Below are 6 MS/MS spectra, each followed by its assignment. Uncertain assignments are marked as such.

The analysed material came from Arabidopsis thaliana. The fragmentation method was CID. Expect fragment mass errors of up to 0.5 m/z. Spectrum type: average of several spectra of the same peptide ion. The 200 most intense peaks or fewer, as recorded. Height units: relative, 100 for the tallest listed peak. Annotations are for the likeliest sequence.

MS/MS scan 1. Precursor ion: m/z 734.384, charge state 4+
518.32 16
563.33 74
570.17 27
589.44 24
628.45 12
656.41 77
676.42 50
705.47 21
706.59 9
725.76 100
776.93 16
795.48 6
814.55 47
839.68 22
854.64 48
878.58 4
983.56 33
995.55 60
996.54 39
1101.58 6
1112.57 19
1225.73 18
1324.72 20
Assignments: 518.32 y3 | 589.44 y4 | 995.55 y8 | 839.68 b23^3 | 854.64 b15-H2O^2 | 570.17 b15-H2O^3 | 776.93 b21-H2O^3 | 996.54 y8 13C
Candidate: (+144.10)-SLVAYHEVGHAVC(+57.02)GTLTPGHDAVQK(+144.10) (60%)

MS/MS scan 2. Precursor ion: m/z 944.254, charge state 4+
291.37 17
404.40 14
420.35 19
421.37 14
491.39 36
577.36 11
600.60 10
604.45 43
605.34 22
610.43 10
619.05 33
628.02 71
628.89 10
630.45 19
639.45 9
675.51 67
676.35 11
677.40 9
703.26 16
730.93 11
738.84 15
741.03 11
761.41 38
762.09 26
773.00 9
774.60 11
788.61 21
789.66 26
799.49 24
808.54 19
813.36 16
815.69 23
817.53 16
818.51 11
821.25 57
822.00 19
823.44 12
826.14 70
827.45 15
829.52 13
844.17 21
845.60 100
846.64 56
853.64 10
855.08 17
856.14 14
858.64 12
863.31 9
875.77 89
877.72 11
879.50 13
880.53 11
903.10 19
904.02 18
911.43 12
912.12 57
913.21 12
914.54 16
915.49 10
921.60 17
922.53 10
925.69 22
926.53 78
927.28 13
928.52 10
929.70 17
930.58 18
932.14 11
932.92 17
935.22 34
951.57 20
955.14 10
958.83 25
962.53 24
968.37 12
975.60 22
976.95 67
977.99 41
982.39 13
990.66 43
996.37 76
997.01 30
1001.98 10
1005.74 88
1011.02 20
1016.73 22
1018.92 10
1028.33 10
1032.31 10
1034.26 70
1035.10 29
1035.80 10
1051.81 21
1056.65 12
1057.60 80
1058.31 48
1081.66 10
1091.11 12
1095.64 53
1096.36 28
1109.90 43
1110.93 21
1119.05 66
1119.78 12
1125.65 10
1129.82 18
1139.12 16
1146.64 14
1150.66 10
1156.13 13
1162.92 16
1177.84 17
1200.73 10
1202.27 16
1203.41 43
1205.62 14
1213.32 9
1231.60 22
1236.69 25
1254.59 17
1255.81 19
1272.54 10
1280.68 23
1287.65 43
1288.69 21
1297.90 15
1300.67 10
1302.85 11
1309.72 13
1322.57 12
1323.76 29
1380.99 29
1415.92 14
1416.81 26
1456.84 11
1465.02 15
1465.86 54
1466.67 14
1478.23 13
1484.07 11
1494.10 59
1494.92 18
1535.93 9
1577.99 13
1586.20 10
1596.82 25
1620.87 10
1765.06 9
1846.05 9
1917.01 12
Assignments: 291.37 y1 | 420.35 y2 | 491.39 y3 | 604.45 y4 | 675.51 y5 | 788.61 y6 | 845.60 y7 | 1129.82 y10 | 1200.73 y11 | 912.12 y18^2 | 962.53 y19^2 | 1765.06 y34^2 | 577.36 b9^2 | 1254.59 b10 | 628.02 b10^2 | 761.41 b13^2 | 826.14 b14^2 | 875.77 b15^2 | 976.95 b17^2 | 1109.90 b20^2 | 1287.65 b24^2 | 1415.92 b27^2 | 1494.10 b29^2 | 1586.20 b31^2 | 1236.69 b10-H2O | 605.34 y4 13C | 676.35 y5 13C | 846.64 y7 13C
Candidate: (+144.10)-TPGHPENFETPGIEVTTGPLGQGIANAVGLALAEK(+144.10) (99%)

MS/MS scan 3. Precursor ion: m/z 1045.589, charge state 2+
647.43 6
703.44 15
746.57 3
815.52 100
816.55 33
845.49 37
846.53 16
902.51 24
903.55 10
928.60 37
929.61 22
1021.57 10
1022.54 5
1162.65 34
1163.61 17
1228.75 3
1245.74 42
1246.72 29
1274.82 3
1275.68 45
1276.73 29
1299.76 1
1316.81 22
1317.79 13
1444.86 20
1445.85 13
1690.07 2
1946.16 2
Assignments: 815.52 y6 | 928.60 y7 | 1245.74 y10 | 1316.81 y11 | 1444.86 y13 | 703.44 b5 | 845.49 b7 | 902.51 b8 | 1162.65 b10 | 1275.68 b11 | 1228.75 y10-NH3 | 1299.76 y11-NH3 | 746.57 a6 | 1021.57 a9 | 816.55 y6 13C | 846.53 b7 13C | 903.55 b8 13C | 929.61 y7 13C | 1163.61 b10 13C | 1246.72 y10 13C | 1276.73 b11 13C | 1317.79 y11 13C | 1445.85 y13 13C
Candidate: (+144.10)-WAMLGAAGFIIPEALNK(+144.10) (90%)

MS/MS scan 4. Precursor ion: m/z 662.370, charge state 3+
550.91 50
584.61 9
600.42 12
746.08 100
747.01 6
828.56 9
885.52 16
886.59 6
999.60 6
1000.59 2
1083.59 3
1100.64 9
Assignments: 600.42 b5 | 828.56 b7 | 999.60 b9 | 746.08 b13^2 | 550.91 y8^2 or b10^2 | 885.52 y6 or b8 | 1100.64 y8 or b10 | 1000.59 b9 13C
Candidate: (+144.10)-TGALLLDGNTLNYFGK(+144.10) (90%)

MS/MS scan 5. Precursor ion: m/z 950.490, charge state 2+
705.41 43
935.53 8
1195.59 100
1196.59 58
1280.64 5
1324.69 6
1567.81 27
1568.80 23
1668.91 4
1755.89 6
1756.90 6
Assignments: 935.53 y8 | 1195.59 y10 | 1567.81 y13 | 1668.91 y14 | 705.41 b5 | 1280.64 b10 | 1196.59 y10 13C | 1568.80 y13 13C
Candidate: (+144.10)-STPFQPYSEVFGIQR (60%) or (+144.10)-STPFQPYSEVFGLQR (30%)
The I/L forms fit the peaks equally well.

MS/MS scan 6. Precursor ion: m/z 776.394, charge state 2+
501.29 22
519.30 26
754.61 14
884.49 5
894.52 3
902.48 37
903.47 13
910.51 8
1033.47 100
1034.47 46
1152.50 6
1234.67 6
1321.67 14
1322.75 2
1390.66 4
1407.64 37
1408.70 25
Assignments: 902.48 y7 | 1033.47 y8 | 519.30 b4 | 884.49 y7-H2O | 501.29 b4-H2O | 903.47 y7 13C | 1034.47 y8 13C
Candidate: (+144.10)-SSTVMENEEILR (60%)